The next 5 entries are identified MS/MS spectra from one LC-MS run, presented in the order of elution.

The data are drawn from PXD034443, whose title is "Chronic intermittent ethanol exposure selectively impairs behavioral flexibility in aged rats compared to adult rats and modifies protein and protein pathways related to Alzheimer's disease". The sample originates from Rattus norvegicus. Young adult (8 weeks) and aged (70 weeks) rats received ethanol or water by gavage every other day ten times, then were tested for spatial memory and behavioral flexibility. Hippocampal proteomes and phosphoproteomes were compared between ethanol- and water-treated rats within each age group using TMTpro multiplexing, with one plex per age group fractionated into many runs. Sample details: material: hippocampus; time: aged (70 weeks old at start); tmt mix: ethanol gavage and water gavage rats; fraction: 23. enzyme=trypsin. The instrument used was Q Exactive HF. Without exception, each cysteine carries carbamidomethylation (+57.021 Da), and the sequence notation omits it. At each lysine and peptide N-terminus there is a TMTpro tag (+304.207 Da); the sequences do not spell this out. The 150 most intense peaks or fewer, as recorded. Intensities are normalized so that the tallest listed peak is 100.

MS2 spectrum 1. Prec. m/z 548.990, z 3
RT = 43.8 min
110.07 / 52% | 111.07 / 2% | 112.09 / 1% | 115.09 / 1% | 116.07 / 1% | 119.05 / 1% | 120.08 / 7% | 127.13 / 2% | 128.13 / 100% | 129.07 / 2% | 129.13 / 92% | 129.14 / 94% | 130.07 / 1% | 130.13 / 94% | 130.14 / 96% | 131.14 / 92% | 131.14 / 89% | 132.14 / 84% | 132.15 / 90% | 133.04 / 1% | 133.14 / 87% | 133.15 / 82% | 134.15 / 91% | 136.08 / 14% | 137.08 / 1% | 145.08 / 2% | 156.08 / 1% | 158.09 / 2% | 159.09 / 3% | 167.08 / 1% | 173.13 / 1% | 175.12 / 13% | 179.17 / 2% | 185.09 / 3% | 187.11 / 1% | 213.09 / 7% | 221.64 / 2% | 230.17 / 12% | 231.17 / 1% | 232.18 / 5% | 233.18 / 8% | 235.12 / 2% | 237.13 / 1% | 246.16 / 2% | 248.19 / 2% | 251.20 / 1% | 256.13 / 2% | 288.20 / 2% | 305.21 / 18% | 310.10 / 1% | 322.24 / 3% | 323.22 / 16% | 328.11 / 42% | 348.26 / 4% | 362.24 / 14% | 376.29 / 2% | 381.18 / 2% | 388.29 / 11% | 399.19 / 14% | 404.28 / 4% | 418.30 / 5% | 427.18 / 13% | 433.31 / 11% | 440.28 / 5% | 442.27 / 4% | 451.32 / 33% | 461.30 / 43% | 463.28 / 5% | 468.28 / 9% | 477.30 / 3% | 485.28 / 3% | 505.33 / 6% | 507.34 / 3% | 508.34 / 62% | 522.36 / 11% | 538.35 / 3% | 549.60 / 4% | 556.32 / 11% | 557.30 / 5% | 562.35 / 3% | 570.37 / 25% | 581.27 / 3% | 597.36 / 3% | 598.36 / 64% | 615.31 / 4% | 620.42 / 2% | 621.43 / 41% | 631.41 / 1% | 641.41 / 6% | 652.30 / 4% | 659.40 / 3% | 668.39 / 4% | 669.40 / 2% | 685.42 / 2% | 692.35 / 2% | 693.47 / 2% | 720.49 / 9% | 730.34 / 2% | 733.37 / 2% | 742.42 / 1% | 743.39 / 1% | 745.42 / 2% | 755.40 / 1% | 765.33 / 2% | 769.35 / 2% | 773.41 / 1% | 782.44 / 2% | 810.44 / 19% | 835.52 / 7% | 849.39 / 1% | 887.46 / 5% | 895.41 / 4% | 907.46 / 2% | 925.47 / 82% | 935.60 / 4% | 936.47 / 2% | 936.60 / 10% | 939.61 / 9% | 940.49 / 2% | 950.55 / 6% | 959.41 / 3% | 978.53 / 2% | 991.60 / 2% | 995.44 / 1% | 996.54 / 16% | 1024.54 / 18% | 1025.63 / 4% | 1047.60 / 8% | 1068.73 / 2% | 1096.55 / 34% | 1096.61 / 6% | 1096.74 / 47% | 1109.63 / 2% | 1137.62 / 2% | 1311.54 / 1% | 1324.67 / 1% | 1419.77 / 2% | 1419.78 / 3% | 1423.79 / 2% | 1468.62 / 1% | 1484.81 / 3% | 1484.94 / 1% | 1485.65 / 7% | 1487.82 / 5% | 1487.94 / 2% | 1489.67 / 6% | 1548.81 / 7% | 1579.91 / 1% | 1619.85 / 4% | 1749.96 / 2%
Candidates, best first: {"GVHPDDVIGK": 0.99}
Formula: C61[13C]14H123N15[15N]4O21; Intensity explained: 78%; Protein's organism: Rattus norvegicus; Precursor neutral mass: 1643.948 Da
Peak assignments: 128.13 reporter ion, 130.14 reporter ion, 130.13 reporter ion, 129.14 reporter ion, 129.13 reporter ion, 131.14 reporter ion, 134.15 reporter ion, 132.15 reporter ion, 131.14 reporter ion, 133.14 reporter ion, 132.14 reporter ion, 133.15 reporter ion, 925.47 b6, 598.36 b3, 508.34 y2, 110.07 immonium H, 461.30 b2, 328.11 internal PDD, 621.43 y3, 451.32 y1, 570.37 a3, 810.44 b5, 1024.54 b7, 305.21 tag ion, 996.54 a7, 362.24 b1, 427.18 internal PDDV, 433.31 a2, 720.49 y4, 1047.60 y7, 213.09 internal PD, 835.52 y5, 950.55 y6, 185.09 internal PD-CO, 111.07 immonium H 13C, 1137.62 b8, 235.12 internal HP, 907.46 b6-H2O, 1109.63 a8, 127.13 reporter ion, 237.13 internal VH

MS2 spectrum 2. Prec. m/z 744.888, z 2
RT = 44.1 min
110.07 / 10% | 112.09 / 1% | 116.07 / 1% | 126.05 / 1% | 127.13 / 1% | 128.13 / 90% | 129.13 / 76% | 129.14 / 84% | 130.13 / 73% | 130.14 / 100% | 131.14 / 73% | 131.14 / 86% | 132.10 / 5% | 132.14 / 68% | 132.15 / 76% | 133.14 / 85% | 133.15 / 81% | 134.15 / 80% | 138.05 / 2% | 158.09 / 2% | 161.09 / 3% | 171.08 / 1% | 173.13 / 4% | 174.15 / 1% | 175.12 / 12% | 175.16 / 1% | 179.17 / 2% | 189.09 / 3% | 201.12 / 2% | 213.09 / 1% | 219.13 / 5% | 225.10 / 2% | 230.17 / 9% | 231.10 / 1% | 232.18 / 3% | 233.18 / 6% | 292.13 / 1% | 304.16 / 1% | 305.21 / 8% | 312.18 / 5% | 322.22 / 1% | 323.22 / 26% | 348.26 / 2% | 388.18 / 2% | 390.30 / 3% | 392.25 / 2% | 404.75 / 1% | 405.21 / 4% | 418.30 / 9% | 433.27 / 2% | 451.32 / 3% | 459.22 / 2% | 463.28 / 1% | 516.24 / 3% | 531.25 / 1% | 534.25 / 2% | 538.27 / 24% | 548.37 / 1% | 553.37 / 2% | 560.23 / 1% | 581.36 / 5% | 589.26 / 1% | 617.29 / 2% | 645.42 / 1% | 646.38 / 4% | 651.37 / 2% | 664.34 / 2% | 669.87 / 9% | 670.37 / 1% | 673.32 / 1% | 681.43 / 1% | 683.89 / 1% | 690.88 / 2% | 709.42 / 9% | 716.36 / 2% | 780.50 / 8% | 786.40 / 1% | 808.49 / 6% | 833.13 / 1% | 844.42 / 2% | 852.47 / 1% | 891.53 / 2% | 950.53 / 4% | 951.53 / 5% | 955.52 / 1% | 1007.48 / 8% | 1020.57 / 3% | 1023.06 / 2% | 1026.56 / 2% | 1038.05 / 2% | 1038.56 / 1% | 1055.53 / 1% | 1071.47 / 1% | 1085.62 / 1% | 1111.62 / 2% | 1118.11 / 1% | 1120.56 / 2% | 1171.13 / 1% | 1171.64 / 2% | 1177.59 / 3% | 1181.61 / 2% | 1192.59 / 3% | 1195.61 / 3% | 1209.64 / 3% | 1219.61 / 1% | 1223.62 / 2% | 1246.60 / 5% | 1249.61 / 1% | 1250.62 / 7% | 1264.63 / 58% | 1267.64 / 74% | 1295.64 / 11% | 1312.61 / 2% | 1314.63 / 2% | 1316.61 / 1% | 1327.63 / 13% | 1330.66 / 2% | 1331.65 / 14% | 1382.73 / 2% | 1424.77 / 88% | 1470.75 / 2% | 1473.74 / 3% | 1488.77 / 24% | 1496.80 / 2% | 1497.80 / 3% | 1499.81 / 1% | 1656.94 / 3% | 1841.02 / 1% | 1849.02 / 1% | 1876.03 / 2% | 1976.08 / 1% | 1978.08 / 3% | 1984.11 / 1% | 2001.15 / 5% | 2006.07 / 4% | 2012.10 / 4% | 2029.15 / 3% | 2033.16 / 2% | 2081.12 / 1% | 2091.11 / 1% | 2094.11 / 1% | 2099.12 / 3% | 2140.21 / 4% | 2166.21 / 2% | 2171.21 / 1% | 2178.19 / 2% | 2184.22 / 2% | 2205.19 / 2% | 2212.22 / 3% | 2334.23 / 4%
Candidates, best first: {"LYQVM[Oxidation]ETER": 0.90}
Formula: C58[13C]7H106N14[15N]2O21S; Intensity explained: 67%; Protein's organism: Rattus norvegicus; Precursor neutral mass: 1487.761 Da
Peak assignments: 130.14 reporter ion, 128.13 reporter ion, 131.14 reporter ion, 133.14 reporter ion, 129.14 reporter ion, 133.15 reporter ion, 134.15 reporter ion, 132.15 reporter ion, 129.13 reporter ion, 131.14 reporter ion, 130.13 reporter ion, 132.14 reporter ion, 1488.77 prec, 175.12 y1, 418.30 b1, 709.42 b3, 780.50 a4, 1007.48 y8-CH4SO, 305.21 tag ion, 808.49 b4, 581.36 b2, 405.21 y3, 390.30 a1, 1020.57 b6-CH4SO, 516.24 y4-H2O, 388.18 y3-NH3, 844.42 y7-CH4SO, 617.29 y5-CH4SO, 158.09 y1-NH3, 553.37 a2, 534.25 y4, 891.53 b5-CH4SO, 716.36 y6-CH4SO, 681.43 a3, 112.09 immonium R-NH3, 1071.47 y8, 304.16 y2, 955.52 b5, 127.13 reporter ion

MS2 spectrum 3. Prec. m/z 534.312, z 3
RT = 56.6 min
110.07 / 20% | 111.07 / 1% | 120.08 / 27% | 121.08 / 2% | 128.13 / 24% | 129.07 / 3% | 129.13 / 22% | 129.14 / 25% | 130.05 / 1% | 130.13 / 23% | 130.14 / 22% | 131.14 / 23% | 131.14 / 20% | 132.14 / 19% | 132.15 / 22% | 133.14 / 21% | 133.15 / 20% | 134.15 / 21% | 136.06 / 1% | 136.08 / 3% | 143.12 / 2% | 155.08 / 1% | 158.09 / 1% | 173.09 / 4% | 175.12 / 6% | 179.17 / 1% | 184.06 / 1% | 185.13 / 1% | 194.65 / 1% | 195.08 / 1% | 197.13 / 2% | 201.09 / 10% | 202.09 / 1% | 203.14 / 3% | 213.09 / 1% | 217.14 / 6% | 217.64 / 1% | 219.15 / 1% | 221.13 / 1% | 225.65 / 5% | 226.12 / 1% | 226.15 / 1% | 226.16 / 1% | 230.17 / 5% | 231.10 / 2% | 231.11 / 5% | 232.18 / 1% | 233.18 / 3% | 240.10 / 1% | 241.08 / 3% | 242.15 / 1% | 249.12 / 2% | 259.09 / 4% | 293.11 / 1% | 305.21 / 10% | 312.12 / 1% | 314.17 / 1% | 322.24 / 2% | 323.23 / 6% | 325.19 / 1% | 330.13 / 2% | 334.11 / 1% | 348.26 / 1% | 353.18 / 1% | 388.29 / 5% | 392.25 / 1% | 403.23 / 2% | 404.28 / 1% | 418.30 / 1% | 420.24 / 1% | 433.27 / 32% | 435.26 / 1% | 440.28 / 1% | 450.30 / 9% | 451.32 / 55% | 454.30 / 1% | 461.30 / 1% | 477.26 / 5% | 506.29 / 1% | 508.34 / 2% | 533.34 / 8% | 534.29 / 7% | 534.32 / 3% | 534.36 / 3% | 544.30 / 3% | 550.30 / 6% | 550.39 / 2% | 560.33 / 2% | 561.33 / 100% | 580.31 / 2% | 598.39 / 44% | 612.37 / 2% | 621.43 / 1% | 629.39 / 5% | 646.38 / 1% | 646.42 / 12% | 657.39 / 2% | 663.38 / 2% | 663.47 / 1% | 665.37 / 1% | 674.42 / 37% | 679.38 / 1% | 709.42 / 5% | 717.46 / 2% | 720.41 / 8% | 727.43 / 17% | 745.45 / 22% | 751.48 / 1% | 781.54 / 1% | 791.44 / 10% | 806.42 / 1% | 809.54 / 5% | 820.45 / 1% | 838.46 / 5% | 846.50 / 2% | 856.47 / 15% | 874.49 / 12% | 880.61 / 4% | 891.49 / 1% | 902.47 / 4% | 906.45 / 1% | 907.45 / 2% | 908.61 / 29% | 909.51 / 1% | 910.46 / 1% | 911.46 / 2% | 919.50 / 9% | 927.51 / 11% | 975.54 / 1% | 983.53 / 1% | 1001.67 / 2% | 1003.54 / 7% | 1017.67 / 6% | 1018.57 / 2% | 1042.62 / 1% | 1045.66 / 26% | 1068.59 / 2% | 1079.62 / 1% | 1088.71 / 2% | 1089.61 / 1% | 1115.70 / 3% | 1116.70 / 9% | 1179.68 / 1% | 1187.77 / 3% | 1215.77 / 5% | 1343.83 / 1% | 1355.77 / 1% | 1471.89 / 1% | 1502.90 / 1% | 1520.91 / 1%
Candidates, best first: {"QQIAEEFK": 0.99}
Formula: C60[13C]14H119N13[15N]4O21; Intensity explained: 70%; Protein's organism: Rattus norvegicus; Precursor neutral mass: 1599.914 Da
Peak assignments: 561.33 b2, 451.32 y1, 598.39 y2, 674.42 b3, 433.27 b1, 120.08 immonium F, 129.14 reporter ion, 128.13 reporter ion, 130.13 reporter ion, 131.14 reporter ion, 132.15 reporter ion, 129.13 reporter ion, 130.14 reporter ion, 745.45 b4, 133.14 reporter ion, 134.15 reporter ion, 131.14 reporter ion, 133.15 reporter ion, 132.14 reporter ion, 727.43 y3, 856.47 y4, 874.49 b5, 646.42 a3, 927.51 y5, 305.21 tag ion, 201.09 internal AE, 1003.54 b6, 838.46 y4-H2O, 709.42 y3-H2O, 173.09 internal AE-CO, 259.09 internal EE, 241.08 internal EE-H2O, 544.30 b2-NH3, 231.10 internal EE-CO, 330.13 internal AEE, 121.08 immonium F 13C, 657.39 b3-NH3, 846.50 a5, 717.46 a4, 185.13 internal IA, 975.54 a6, 202.09 internal AE 13C, 226.16 y1++, 909.51 y5-H2O, 312.12 internal AEE-H2O, 314.17 internal IAE, 242.15 internal QI

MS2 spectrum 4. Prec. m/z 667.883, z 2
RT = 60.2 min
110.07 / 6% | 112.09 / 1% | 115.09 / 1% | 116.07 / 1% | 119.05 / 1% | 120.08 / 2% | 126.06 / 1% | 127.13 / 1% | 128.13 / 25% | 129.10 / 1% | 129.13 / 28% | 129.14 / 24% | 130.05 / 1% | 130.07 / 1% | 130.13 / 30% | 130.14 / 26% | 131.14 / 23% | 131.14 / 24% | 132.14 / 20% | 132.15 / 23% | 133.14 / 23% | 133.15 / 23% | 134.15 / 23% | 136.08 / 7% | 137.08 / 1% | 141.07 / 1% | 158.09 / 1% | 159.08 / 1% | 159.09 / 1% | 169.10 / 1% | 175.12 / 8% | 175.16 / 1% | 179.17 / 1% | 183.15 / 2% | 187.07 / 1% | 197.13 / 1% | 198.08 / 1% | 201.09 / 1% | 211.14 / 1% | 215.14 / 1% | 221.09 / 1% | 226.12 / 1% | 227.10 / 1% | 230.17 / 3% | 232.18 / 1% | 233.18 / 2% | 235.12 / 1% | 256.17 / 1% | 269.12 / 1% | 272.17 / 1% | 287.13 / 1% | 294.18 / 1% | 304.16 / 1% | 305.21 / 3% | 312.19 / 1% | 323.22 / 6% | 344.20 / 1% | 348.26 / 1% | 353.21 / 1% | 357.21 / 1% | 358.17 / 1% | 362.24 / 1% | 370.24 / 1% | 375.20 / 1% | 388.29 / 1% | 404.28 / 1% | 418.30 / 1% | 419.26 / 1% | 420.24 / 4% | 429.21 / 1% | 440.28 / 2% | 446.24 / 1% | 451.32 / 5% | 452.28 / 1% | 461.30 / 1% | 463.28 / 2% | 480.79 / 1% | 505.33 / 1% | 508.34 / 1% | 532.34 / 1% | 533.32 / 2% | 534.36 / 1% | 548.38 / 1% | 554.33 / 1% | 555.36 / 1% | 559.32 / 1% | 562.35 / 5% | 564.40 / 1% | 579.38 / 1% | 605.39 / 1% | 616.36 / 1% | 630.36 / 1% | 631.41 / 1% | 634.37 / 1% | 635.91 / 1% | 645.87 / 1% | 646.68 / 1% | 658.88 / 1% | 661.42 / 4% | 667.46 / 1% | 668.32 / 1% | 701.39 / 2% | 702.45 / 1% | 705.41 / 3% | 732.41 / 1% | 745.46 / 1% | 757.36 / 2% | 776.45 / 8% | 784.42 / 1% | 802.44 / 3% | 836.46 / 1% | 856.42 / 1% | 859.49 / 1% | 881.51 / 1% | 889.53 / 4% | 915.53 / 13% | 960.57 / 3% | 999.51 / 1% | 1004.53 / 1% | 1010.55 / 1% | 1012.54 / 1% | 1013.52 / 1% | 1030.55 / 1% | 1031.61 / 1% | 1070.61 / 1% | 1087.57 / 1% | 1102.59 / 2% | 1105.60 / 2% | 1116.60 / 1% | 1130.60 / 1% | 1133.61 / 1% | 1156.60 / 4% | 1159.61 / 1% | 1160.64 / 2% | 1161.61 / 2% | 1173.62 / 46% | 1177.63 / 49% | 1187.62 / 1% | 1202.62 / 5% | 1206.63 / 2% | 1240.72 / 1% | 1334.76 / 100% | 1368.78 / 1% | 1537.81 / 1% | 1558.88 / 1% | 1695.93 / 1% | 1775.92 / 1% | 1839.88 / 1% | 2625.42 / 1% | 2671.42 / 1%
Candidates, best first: {"DITAALAAER": 0.99}
Formula: C51[13C]7H100N14[15N]2O19; Intensity explained: 68%; Protein's organism: Rattus norvegicus; Precursor neutral mass: 1333.751 Da
Peak assignments: 1334.76 prec, 130.13 reporter ion, 129.13 reporter ion, 130.14 reporter ion, 128.13 reporter ion, 129.14 reporter ion, 131.14 reporter ion, 132.15 reporter ion, 131.14 reporter ion, 134.15 reporter ion, 133.14 reporter ion, 133.15 reporter ion, 132.14 reporter ion, 915.53 y9, 776.45 b5, 175.12 y1, 889.53 b6, 420.24 b1, 802.44 y8, 305.21 tag ion, 705.41 b4, 960.57 b7, 701.39 y7, 533.32 b2, 658.88 prec-H2O++, 1031.61 b8, 158.09 y1-NH3, 634.37 b3, 358.17 y3-NH3, 630.36 y6, 446.24 y4, 375.20 y3, 287.13 y2-NH3, 559.32 y5, 112.09 immonium R-NH3, 505.33 a2, 127.13 reporter ion, 616.36 b3-H2O, 429.21 y4-NH3, 304.16 y2

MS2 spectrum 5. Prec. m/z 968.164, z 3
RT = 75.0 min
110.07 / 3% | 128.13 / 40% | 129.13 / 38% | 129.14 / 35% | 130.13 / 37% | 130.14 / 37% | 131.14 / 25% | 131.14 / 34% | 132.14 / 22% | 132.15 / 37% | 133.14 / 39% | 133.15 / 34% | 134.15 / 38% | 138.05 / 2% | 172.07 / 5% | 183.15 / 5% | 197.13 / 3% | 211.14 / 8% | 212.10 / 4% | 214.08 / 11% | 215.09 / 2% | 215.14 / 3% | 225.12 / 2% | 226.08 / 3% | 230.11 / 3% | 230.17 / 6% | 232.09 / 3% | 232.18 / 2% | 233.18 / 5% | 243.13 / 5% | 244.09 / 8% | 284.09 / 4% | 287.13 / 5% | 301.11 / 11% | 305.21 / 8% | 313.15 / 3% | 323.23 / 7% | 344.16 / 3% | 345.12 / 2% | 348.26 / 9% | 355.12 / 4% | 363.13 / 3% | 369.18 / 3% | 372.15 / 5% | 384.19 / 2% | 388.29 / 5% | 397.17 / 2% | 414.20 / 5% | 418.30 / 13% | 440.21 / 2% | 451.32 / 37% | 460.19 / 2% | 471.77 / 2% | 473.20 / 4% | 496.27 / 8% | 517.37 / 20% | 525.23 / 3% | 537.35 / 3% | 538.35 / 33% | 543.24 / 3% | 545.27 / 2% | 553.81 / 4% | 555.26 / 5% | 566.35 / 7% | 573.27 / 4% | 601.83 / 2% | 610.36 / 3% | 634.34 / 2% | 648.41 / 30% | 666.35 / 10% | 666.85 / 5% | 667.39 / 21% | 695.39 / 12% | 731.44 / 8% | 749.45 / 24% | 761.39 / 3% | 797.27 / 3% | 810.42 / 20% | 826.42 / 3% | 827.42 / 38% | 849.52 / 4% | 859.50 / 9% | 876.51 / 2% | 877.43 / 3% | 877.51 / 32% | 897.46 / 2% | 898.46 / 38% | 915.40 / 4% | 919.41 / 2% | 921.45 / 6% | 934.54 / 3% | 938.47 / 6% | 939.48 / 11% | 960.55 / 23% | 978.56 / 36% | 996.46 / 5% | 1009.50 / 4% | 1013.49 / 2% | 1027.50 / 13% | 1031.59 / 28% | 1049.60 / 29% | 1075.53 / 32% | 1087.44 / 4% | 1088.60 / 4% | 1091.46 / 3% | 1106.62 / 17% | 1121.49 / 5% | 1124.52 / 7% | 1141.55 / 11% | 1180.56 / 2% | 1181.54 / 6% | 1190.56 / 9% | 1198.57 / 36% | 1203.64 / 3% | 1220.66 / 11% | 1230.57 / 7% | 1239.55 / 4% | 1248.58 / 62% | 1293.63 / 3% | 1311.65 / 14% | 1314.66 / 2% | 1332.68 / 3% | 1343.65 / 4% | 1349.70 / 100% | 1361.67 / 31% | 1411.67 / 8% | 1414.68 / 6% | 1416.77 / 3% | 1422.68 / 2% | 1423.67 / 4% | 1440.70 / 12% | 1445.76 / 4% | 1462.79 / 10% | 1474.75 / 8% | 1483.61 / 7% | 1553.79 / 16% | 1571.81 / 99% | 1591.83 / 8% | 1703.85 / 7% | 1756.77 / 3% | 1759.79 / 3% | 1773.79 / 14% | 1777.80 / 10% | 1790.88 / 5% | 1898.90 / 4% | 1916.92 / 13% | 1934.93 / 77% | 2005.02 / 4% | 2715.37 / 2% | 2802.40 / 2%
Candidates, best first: {"LVMTQTAGNEIELGNEACESK": 0.99}
Formula: C109[13C]14H206N28[15N]4O43S2; Intensity explained: 63%; Precursor neutral mass: 2901.470 Da
Peak assignments: 1349.70 b10, 128.13 reporter ion, 133.14 reporter ion, 134.15 reporter ion, 827.42 y4, 898.46 y5, 129.13 reporter ion, 132.15 reporter ion, 451.32 y1, 130.14 reporter ion, 130.13 reporter ion, 978.56 b6, 1198.57 y8, 129.14 reporter ion, 133.15 reporter ion, 131.14 reporter ion, 538.35 y2, 877.51 b5, 648.41 b3, 1049.60 b7, 1031.59 b7-H2O, 131.14 reporter ion, 749.45 b4, 960.55 b6-H2O, 132.14 reporter ion, 667.39 y3, 517.37 b2, 1106.62 b8, 1553.79 y11, 1311.65 y9, 418.30 b1, 1027.50 y6, 1440.70 y10, 1220.66 b9, 301.11 internal GNE, 1141.55 y7, 1462.79 b11, 859.50 b5-H2O, 731.44 b4-H2O, 305.21 tag ion, 244.09 internal NE, 1591.83 b12, 1124.52 y7-NH3, 1181.54 y8-NH3, 172.07 internal GN, 243.13 internal EI, 372.15 internal AGNE, 414.20 internal GNEI, 1009.50 y6-H2O, 2005.02 b16, 1088.60 b8-H2O, 1423.67 y10-NH3, 212.10 internal TQ-H2O, 849.52 a5, 1445.76 b11-NH3, 215.14 internal EI-CO, 1203.64 b9-NH3, 226.08 internal NE-H2O, 344.16 internal TAGN, 230.11 internal TQ, 1332.68 b10-NH3, 1180.56 y8-H2O, 1422.68 y10-H2O, 225.12 internal EI-H2O, 1013.49 y16++